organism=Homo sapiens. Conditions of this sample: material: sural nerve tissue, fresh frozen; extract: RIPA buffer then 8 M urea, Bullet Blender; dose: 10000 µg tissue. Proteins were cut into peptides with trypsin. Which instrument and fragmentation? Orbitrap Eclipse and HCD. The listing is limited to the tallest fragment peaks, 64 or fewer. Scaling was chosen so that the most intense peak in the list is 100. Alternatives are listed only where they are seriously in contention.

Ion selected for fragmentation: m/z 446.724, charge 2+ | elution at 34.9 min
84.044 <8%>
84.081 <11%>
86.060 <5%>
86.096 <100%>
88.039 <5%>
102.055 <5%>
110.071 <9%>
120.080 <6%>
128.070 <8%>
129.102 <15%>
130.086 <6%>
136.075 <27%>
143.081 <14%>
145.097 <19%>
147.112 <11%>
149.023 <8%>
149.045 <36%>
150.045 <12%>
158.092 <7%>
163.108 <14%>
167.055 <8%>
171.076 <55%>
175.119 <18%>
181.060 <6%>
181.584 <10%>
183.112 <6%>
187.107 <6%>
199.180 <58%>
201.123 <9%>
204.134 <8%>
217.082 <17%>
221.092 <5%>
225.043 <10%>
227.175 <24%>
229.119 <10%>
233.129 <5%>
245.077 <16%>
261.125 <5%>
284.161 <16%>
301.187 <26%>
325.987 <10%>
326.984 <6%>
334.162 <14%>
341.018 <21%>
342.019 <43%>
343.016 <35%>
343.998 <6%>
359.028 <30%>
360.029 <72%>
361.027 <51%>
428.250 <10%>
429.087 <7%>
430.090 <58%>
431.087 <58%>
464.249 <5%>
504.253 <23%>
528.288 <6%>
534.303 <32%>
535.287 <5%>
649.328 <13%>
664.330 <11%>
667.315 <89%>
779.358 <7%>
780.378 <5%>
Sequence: LDEAYPGK (confidence 0.98)
Formula: C40H61N9O14 | Theoretical neutral mass: 891.4338 Da | Share of listed intensity explained: 23% | Bonds covered: 7 of 7 | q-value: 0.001 | Protein: Glutathione S-transferase omega-1 (GSTO1, P78417) | Organism: Homo sapiens
Peak labels: L/I immonium = 86.096 | Y immonium = 136.075 | y3 = 301.187 | y3-NH3 = 284.161 | y1-H2O = 129.102 | y1 = 147.112 | K-NH3 immonium = 84.081 | y6 = 664.330 | b2 = 229.119 | a2 = 201.123 | E-H2O immonium = 84.044 | y2 = 204.134 | y7 = 779.358 | y1-NH3 = 130.086 | y2-NH3 = 187.107 | y4 = 464.249 | E immonium = 102.055 | y5 = 535.287 | D immonium = 88.039